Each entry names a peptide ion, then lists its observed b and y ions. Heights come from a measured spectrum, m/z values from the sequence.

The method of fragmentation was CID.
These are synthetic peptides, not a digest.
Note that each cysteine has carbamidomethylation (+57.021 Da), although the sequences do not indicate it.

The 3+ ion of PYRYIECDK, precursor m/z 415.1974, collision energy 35
827.3604,"0.010" y6+
822.4145,"0.060" b6+
693.3719,"0.060" b5+
664.2971,"0.020" y5+
580.2878,"0.040" b4+
573.7661,"1.000" y8++
551.2130,"0.150" y4+
549.2397,"0.180" b8++
492.2344,"0.350" y7++
491.7262,"0.030" b7++
422.1704,"0.060" y3+
347.1896,"0.050" b5++
290.6476,"0.030" b4++
276.1101,"0.070" y4++
262.1397,"0.020" y2+
261.1234,"0.020" b2+
209.1159,"0.010" b3++
147.1128,"0.050" y1+

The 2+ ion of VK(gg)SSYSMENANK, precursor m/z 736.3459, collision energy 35
1325.5791,"0.040" b11+
1211.5361,"0.050" b10+
1140.4990,"0.030" b9+
1130.4783,"1.000" y10+
1043.4463,"0.230" y9+
1026.4561,"0.080" b8+
956.4142,"0.160" y8+
897.4135,"0.060" b7+
793.3509,"0.240" y7+
766.3730,"0.040" b6+
706.3188,"0.090" y6+
686.8117,"0.220" y11++
679.3409,"0.230" b5+
663.2932,"0.020" b11++
606.2717,"0.030" b10++
575.2784,"0.080" y5+
516.2776,"0.030" b4+
446.2358,"0.080" y4+
429.2456,"0.100" b3+
342.2136,"0.180" b2+
332.1928,"0.030" y3+
261.1557,"0.020" y2+

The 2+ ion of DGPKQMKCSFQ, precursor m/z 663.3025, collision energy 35
1179.5286,"0.050" b10+
1032.4601,"0.030" b9+
945.4281,"0.020" b8+
928.4016,"0.060" y7+
800.3430,"0.070" y6+
785.3975,"0.050" b7+
669.3025,"0.020" y5+
657.3025,"0.020" b6+
605.7890,"1.000" y10++
590.2679,"0.230" b10++
577.2783,"0.070" y9++
541.2075,"0.050" y4+
528.7519,"0.040" y8++
526.2620,"0.040" b5+
516.7337,"0.020" b9++
464.7044,"0.010" y7++
398.2034,"0.010" b4+
294.1448,"0.030" y2+

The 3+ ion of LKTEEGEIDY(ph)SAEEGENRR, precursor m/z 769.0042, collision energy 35
1290.5110,"0.030" y10+
1096.4606,"0.010" y18++
1065.9468,"0.020" b18++
1032.4131,"1.000" y17++
1015.4942,"0.040" b9+
981.8893,"0.140" y16++
917.3680,"0.080" y15++
900.4673,"0.020" b8+
852.8467,"0.250" y14++
824.3359,"0.010" y13++
760.3696,"0.070" y6+
759.8146,"0.140" y12++
708.8002,"0.040" b12++
703.2726,"0.040" y11++
658.3406,"0.020" b6+
645.7592,"0.070" y10++
631.3270,"0.020" y5+
601.3192,"0.040" b5+
524.2443,"0.020" y9++
480.7283,"0.010" y8++
472.2766,"0.020" b4+
445.2630,"0.030" y3+
380.6884,"0.010" y6++
343.2340,"0.010" b3+
316.1672,"0.020" y5++
242.1863,"0.030" b2+

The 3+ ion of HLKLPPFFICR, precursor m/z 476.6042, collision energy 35
1049.5601,"0.020" y8+
980.5717,"0.010" b8+
936.4760,"0.080" y7+
839.4233,"0.360" y6+
833.5032,"0.060" b7+
742.3705,"0.400" y5+
645.8732,"0.220" y10++
627.3468,"0.020" b10++
595.3021,"1.000" y4+
589.3820,"0.250" b5+
547.3315,"0.100" b9++
525.2837,"0.040" y8++
492.3293,"0.080" b4+
490.7895,"0.310" b8++
468.7416,"0.930" y7++
448.2337,"0.540" y3+
420.2153,"0.110" y6++
417.2552,"0.650" b7++
379.2452,"0.050" b3+
343.7210,"0.300" b6++
335.1496,"0.210" y2+
298.1547,"0.070" y4++
295.1947,"0.420" b5++
251.1503,"0.240" b2+
224.6205,"0.140" y3++
175.1190,"0.030" y1+

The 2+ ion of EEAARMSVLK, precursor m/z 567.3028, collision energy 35
1004.5557,"0.020" y9+
987.4928,"1.000" b9+
875.5131,"0.230" y8+
874.4088,"0.640" b8+
804.4760,"0.070" y7+
775.3403,"0.070" b7+
733.4389,"0.030" y6+
688.3083,"0.020" b6+
577.3378,"0.070" y5+
557.2678,"0.160" b5+
502.7815,"0.460" y9++
494.2500,"0.040" b9++
446.2973,"0.060" y4+
438.2602,"0.540" y8++
437.7080,"0.020" b8++
388.1738,"0.010" b7++
359.2653,"0.040" y3+
260.1969,"0.190" y2+
259.0925,"0.030" b2+

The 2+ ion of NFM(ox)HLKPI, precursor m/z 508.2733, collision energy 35
901.4964,"0.040" y7+
884.4447,"0.060" b7+
787.3920,"0.530" b6+
754.4280,"0.110" y6+
659.2970,"0.550" b5+
607.3926,"0.050" y5+
546.2130,"0.050" b4+
470.3337,"0.110" y4+
451.2519,"0.980" y7++
442.7260,"1.000" b7++
409.1540,"0.030" b3+
394.1996,"0.120" b6++
377.7177,"0.040" y6++
357.2496,"0.210" y3+
330.1521,"0.060" b5++
304.2000,"0.010" y5++
273.6101,"0.020" b4++
262.1186,"0.080" b2+
235.6705,"0.020" y4++
229.1547,"0.770" y2+